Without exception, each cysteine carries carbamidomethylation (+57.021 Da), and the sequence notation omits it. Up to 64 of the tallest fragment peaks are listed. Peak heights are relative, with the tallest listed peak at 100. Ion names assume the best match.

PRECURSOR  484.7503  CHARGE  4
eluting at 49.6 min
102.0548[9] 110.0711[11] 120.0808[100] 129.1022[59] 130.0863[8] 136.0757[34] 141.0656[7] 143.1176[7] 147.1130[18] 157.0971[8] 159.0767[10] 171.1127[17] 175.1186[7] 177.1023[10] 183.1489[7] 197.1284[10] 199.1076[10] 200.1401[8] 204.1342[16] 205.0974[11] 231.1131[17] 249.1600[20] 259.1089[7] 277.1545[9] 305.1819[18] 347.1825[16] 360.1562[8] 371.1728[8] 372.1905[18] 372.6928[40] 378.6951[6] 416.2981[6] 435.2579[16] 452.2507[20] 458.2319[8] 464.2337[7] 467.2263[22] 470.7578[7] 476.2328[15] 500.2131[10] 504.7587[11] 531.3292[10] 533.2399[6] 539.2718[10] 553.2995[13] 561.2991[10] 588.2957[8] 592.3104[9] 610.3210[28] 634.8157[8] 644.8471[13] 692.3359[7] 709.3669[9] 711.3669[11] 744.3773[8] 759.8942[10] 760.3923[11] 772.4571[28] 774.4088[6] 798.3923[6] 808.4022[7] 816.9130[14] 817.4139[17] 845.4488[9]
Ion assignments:
y1 +R: 175.12
y3 +KL: 416.30
y4 +D: 531.33
y11(2+): 644.85
y12(2+) +E: 709.37
y13(2+) +T: 759.89
y14(2+) +N: 816.91
b2 +FG: 205.10
y3-NH3(2+): 200.14
y14-NH3(2+): 808.40
a2: 177.10
internal GVNT: 372.19
immonium E: 102.05
immonium F: 120.08
y13(2+)+i: 760.39
y14(2+)+i: 817.41
Leading candidate: FGVNTEDSKEANIDKLR (confidence 0.99)
Formula: C82H134N24O30; Monoisotopic mass: 1934.9698 Da; Mass error: +1.2 ppm; Share of listed intensity explained: 28%; Cleavages seen: 8 of 16; Observed mass: 1934.972 Da; Stretches of unproven order: F1-G2, D7-I13, K15-L16

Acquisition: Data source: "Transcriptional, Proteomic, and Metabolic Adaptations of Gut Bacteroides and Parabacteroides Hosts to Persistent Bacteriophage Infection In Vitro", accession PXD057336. Enzymatic digestion was performed using trypsin. Measured on Orbitrap Exploris 480 (HCD).